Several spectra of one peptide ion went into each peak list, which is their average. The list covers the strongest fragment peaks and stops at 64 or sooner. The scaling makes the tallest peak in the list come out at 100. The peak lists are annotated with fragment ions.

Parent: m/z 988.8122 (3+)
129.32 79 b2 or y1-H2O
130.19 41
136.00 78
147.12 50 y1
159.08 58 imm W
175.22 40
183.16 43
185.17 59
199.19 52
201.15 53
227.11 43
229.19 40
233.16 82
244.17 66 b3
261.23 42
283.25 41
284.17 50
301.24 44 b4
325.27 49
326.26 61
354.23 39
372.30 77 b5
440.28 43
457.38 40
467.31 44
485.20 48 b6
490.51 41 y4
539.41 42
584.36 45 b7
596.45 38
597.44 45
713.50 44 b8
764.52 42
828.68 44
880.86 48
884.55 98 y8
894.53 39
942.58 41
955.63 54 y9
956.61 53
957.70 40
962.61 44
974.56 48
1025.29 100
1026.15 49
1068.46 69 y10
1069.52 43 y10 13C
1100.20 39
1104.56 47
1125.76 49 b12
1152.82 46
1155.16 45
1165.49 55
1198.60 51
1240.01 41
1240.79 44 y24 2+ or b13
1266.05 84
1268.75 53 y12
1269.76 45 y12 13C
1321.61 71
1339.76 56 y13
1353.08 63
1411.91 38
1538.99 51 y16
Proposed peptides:
1) AGN[Deamidated]GAIVESDPLN[Deamidated]WGAAAAELAGSHLDEVK - 99%
Modifications: deamidation on N3 and deamidation on N13
Elemental formula: C128H198N34O47
Bond coverage: 15 of 29
Protein match: Phenylalanine/tyrosine ammonia-lyase (PAL1, Q8VXG7)
Residues: 2-31
Protein's organism: Zea mays
Residues the ladder does not order: A1-N3, S9-L12, N13-W14, G15-A17, A19-E20, G23-L26, D27-V29

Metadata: Source organism: Zea mays. These are HCD spectra. Low-resolution MS/MS; allow 0.5 m/z on fragment masses.